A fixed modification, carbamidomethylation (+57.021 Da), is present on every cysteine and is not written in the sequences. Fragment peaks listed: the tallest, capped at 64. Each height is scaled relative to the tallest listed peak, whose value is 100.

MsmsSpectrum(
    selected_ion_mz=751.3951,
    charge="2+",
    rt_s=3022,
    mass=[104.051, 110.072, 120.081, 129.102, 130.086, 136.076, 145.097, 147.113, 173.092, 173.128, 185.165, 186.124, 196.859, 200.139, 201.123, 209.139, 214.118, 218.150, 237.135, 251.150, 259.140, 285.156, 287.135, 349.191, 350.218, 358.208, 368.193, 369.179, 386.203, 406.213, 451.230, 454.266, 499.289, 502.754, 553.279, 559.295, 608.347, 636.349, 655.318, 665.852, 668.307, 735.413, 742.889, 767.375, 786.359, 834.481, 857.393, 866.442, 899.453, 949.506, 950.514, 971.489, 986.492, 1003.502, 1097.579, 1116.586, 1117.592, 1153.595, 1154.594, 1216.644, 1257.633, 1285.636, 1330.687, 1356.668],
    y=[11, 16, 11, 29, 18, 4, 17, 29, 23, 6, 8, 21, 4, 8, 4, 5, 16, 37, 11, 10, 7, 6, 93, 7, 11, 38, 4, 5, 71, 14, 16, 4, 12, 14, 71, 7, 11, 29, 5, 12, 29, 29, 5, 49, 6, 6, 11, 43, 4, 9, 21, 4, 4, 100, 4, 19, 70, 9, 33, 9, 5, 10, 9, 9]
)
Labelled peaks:
y1 +K: 147.11
y2 +A: 218.15
y3 +M: 349.19
y4 +G: 406.21
y5 +F: 553.28
y6 +D: 668.31
y7 +V: 767.38
y8 +V: 866.44
y9 +H: 1003.50
y10 +I: 1116.59
b2 +TA: 173.09
b3 +N: 287.14
b4 +V: 386.20
b5 +I: 499.29
b6 +H: 636.35
b7 +V: 735.41
b8 +V: 834.48
b9 +D: 949.51
b11 +FG: 1153.60
y1-H2O: 129.10
y1-NH3: 130.09
y2-H2O: 200.14
y2-NH3: 201.12
b4-H2O: 368.19
b4-NH3: 369.18
a2: 145.10
a3: 259.14
a4: 358.21
a6: 608.35
int NV-CO: 186.12
int HV-CO: 209.14
int NV: 214.12
int HV: 237.14
int IH: 251.15
int ANV: 285.16
int VIH: 350.22
int HVVD: 451.23
imm(M): 104.05
imm(H): 110.07
imm(F): 120.08
Matches:
1) TANVIHVVDFGMAK | 0.99
PTMs: none; Explained intensity: 78%; Source protein: non-specific serine/threonine protein kinase (SMACR_06180, A0A8S8ZRN2); Position in protein: 148-161

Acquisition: The sample derives from Sordaria macrospora. Conditions of this sample: strain: R19027 (wild type); genotype: wild type; genome: PRJNA391581; material: mycelium; time: 7 days; medium: BMM liquid medium; method: trypsin digestion, pH 8. The protein sample was treated with trypsin for digestion.